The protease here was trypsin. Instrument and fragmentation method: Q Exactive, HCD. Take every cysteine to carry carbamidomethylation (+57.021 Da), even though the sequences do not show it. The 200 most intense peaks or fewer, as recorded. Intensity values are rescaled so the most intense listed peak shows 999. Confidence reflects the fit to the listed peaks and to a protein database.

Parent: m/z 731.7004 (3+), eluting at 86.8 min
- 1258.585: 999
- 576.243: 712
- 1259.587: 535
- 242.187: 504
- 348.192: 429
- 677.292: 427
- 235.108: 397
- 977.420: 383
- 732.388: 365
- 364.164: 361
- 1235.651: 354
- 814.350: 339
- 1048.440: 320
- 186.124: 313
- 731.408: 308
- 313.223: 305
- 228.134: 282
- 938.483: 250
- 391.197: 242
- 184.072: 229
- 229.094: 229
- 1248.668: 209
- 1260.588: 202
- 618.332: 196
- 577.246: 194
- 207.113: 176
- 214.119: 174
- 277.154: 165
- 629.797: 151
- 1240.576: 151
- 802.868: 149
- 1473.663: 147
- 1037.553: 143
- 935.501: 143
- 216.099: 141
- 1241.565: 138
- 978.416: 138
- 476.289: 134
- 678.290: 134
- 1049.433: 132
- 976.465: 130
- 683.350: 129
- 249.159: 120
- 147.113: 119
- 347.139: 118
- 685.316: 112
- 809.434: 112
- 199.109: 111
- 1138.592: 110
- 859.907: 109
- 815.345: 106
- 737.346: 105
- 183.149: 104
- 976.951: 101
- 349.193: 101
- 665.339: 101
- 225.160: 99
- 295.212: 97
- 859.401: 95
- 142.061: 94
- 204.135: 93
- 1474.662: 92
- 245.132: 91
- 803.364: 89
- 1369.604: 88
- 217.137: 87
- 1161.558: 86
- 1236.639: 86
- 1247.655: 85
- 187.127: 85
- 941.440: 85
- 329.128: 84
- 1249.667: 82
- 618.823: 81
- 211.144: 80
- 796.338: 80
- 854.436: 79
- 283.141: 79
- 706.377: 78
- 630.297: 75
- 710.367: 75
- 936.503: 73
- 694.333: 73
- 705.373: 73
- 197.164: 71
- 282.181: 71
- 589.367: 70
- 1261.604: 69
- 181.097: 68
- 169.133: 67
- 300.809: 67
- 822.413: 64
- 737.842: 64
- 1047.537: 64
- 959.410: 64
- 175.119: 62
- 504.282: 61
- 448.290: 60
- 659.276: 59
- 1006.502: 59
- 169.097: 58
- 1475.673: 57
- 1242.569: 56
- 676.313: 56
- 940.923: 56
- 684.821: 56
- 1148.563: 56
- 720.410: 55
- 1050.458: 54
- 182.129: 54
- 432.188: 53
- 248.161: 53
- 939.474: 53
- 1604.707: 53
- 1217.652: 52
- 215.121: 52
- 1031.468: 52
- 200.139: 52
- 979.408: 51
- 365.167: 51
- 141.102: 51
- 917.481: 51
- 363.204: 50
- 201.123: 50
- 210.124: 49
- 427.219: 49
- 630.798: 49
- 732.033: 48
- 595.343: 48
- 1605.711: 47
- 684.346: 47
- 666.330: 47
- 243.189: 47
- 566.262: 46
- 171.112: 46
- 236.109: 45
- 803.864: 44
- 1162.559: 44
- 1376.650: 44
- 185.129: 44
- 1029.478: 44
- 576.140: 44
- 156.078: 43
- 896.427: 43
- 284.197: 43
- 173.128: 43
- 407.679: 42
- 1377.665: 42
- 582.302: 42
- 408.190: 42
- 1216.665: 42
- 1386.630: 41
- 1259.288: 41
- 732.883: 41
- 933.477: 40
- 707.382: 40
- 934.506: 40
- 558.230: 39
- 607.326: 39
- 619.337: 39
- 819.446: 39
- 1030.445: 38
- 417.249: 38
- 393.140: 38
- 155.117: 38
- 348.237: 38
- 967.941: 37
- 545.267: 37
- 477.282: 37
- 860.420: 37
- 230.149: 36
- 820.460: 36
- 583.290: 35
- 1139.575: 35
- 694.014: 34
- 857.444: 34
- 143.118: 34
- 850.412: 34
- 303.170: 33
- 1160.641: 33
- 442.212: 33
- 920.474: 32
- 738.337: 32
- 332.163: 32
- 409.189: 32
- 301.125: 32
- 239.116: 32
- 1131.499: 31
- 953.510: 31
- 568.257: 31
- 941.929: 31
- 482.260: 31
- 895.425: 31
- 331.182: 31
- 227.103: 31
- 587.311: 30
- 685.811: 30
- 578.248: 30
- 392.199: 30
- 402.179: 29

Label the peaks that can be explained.
m/z 147.113: y1 +K
m/z 204.135: y2 +G
m/z 364.164: y3 +C
m/z 576.243: y5 +PD
m/z 677.292: y6 +T
m/z 814.350: y7 +H
m/z 407.679: y7^2
m/z 977.420: y8 +Y
m/z 1048.440: y9 +A
m/z 1161.558: y10 +L
m/z 1258.585: y11 +P
m/z 629.797: y11^2
m/z 1386.630: y12 +Q
m/z 1473.663: y13 +S
m/z 737.346: y13^2
m/z 1604.707: y14 +M
m/z 802.868: y14^2
m/z 859.401: y15^2 +L
m/z 940.923: y16^2 +Y
m/z 976.465: y17^2 +A
m/z 242.187: b2 +LK
m/z 313.223: b3 +A
m/z 476.289: b4 +Y
m/z 589.367: b5 +L
m/z 720.410: b6 +M
m/z 935.501: b8 +SQ
m/z 1216.665: b11 +PLA
m/z 809.434: b14^2 +YHT
m/z 186.124: y2-18
m/z 347.139: y3-17
m/z 558.230: y5-18
m/z 659.276: y6-18
m/z 796.338: y7-18
m/z 959.410: y8-18
m/z 1030.445: y9-18
m/z 1240.576: y11-18
m/z 1369.604: y12-17
m/z 684.821: y12-18^2
m/z 685.316: y12-17^2
m/z 850.412: y15-18^2
m/z 967.941: y17-17^2
m/z 225.160: b2-17
m/z 295.212: b3-18
m/z 917.481: b8-18
m/z 448.290: a4
m/z 171.112: int. TP-28
m/z 181.097: int. TP-18
m/z 183.149: int. PL-28
m/z 185.129: int. LA
m/z 199.109: int. TP
m/z 200.139: int. KA
m/z 207.113: int. AY-28
m/z 211.144: int. PL
m/z 216.099: int. SQ
m/z 217.137: int. LM-28
m/z 235.108: int. AY
m/z 239.116: int. HT
m/z 245.132: int. LM
m/z 249.159: int. YL-28
m/z 277.154: int. YL
m/z 282.181: int. PLA
m/z 332.163: int. LMS
m/z 348.192: int. AYL
m/z 363.204: int. KAY
m/z 402.179: int. YHT
m/z 582.302: int. PLAYH
m/z 683.350: int. PLAYHT
m/z 187.127: y2-18 isotope
m/z 236.109: int. AY isotope
m/z 243.189: b2 isotope
m/z 349.193: int. AYL isotope
m/z 365.167: y3 isotope
m/z 577.246: y5 isotope
m/z 578.248: y5 2nd isotope
m/z 630.297: y11^2 isotope
m/z 630.798: y11^2 2nd isotope
m/z 678.290: y6 isotope
m/z 737.842: y13^2 isotope
m/z 803.364: y14^2 isotope
m/z 803.864: y14^2 2nd isotope
m/z 859.907: y15^2 isotope
m/z 936.503: b8 isotope
m/z 978.416: y8 isotope
m/z 1162.559: y10 isotope
m/z 1259.587: y11 isotope
m/z 1260.588: y11 2nd isotope
m/z 1474.662: y13 isotope
m/z 1475.673: y13 2nd isotope
m/z 1605.711: y14 isotope

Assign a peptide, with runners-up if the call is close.
LKAYLMSQPLAYHTPDCGK - very high, 99%